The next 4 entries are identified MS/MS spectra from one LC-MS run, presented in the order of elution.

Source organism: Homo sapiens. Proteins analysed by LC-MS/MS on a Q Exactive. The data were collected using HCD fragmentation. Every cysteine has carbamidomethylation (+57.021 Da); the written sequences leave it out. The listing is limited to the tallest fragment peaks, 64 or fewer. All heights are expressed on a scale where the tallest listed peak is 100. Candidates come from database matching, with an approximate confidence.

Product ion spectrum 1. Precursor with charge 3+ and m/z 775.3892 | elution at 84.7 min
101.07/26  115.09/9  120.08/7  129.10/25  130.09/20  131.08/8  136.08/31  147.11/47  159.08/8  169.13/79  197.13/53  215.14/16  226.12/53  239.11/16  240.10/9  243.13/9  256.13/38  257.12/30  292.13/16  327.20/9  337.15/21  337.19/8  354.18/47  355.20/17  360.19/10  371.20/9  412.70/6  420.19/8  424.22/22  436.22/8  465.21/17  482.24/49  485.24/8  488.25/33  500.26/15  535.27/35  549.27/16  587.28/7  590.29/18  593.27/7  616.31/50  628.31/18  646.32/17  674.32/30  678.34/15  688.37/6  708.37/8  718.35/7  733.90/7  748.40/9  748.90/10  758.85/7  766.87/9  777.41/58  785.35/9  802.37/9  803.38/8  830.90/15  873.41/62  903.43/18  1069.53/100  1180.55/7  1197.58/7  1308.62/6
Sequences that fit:
1. SAPVYQQPQQQPVAQSYGGYK (very high, 99%)
Annotation: 101.07 is imm Q | 129.10 is y1-H2O | 130.09 is y1-NH3 | 131.08 is a2 | 136.08 is imm Y | 147.11 is y1 | 159.08 is b2 | 169.13 is internal PV-CO | 197.13 is internal PV | 226.12 is internal QP | 256.13 is b3 | 257.12 is internal QQ | 292.13 is internal YQ | 327.20 is a4 | 337.19 is b4-H2O | 354.18 is internal QQP | 355.20 is b4 | 360.19 is internal PVY | 420.19 is internal YQQ | 424.22 is y4 | 482.24 is internal QQPQ | 488.25 is internal PVYQ | 500.26 is b5-H2O | 535.27 is y10++ | 587.28 is y5 | 590.29 is y11-H2O++ | 616.31 is internal PVYQQ | 628.31 is b6-H2O | 646.32 is b6 | 674.32 is y6 | 718.35 is y13-H2O++ | 785.35 is y7-NH3 | 802.37 is y7 | 830.90 is y15-H2O++ | 873.41 is y8 | 1069.53 is y10 | 1180.55 is y11-NH3 | 1197.58 is y11 | 1308.62 is y12-NH3

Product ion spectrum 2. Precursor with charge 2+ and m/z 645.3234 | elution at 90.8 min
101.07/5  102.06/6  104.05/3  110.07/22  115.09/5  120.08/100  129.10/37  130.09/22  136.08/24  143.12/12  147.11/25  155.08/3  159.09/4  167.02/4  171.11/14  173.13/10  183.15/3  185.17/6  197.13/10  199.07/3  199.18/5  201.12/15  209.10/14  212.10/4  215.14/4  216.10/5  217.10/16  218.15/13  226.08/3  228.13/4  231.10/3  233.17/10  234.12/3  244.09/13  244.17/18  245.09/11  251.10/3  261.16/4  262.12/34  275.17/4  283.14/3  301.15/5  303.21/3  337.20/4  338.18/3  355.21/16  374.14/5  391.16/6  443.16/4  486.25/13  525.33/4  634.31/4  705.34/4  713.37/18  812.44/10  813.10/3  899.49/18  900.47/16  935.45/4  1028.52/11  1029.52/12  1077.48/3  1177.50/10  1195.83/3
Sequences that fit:
1. FNESVNIMHAK (very high, 99%)
Annotation: 102.06 is imm E | 104.05 is imm M | 110.07 is imm H | 120.08 is imm F | 129.10 is y1-H2O | 130.09 is y1-NH3 | 147.11 is y1 | 201.12 is y2-NH3 | 209.10 is internal HA | 216.10 is internal NE-CO | 218.15 is y2 | 226.08 is internal NE-H2O | 228.13 is internal NI | 234.12 is a2 | 244.09 is internal NE | 245.09 is b2-NH3 | 262.12 is b2 | 283.14 is internal SVN-H2O | 301.15 is internal SVN | 337.20 is y3-H2O | 338.18 is y3-NH3 | 355.21 is y3 | 374.14 is b3-NH3 | 391.16 is b3 | 486.25 is y4 | 713.37 is y6 | 812.44 is y7 | 899.49 is y8 | 935.45 is b8 | 1028.52 is y9 | 1029.52 is y9 isotope

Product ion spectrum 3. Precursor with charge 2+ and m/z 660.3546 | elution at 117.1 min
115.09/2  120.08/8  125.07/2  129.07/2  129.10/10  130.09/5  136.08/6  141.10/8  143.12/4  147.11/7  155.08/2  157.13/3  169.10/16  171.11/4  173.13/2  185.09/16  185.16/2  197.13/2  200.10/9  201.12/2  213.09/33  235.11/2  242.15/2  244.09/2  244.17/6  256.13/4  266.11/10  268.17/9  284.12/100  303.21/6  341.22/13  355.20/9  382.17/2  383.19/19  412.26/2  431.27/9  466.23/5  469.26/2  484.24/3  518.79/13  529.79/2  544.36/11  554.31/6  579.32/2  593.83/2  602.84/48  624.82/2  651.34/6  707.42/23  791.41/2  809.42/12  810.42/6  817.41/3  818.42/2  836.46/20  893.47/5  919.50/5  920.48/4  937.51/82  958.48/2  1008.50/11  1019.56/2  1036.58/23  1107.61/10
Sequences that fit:
1. DPAVTEYIQRK (very high, 99%)
Annotation: 129.10 is y1-H2O | 130.09 is y1-NH3 | 136.08 is imm Y | 141.10 is internal PA-CO | 143.12 is internal AV-CO | 147.11 is y1 | 169.10 is internal PA | 171.11 is internal AV | 173.13 is internal VT-CO | 185.09 is a2 | 201.12 is internal VT | 213.09 is b2 | 242.15 is internal IQ | 256.13 is a3 | 266.11 is b3-H2O | 268.17 is internal PAV | 284.12 is b3 | 303.21 is y2 | 355.20 is a4 | 383.19 is b4 | 431.27 is y3 | 466.23 is b5-H2O | 469.26 is y7++ | 484.24 is b5 | 518.79 is y8++ | 544.36 is y4 | 554.31 is y9++ | 593.83 is y10-H2O++ | 602.84 is y10++ | 651.34 is prec-H2O++ | 707.42 is y5 | 836.46 is y6 | 919.50 is y7-H2O | 920.48 is y7-NH3 | 937.51 is y7 | 1019.56 is y8-NH3 | 1036.58 is y8 | 1107.61 is y9

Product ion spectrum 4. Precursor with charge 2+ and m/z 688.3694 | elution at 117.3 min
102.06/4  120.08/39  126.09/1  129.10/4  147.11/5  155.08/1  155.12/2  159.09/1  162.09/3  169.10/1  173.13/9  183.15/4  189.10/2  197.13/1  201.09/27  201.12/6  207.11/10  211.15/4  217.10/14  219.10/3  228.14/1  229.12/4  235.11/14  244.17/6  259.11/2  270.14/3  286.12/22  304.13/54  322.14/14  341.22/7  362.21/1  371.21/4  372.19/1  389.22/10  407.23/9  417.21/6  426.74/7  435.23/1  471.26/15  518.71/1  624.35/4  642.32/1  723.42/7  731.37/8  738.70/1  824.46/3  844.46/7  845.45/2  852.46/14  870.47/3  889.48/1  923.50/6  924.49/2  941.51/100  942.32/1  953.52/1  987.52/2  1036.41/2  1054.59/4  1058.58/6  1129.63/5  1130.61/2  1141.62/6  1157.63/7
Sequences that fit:
1. FSSLPLGREAVEA (very high, 99%)
Annotation: 102.06 is imm E | 120.08 is imm F | 173.13 is internal SL-CO | 183.15 is internal LP-CO | 201.09 is y2-H2O | 201.12 is internal SL | 207.11 is a2 | 211.15 is internal LP | 217.10 is b2-H2O | 219.10 is y2 | 229.12 is internal VE | 235.11 is b2 | 304.13 is b3-H2O | 322.14 is b3 | 407.23 is a4 | 417.21 is b4-H2O | 435.23 is b4 | 471.26 is y9++ | 624.35 is internal PLGREA | 731.37 is y7 | 844.46 is y8 | 923.50 is y9-H2O | 924.49 is y9-NH3 | 941.51 is y9 | 987.52 is b9 | 1054.59 is y10 | 1058.58 is b10 | 1129.63 is a11 | 1141.62 is y11 | 1157.63 is b11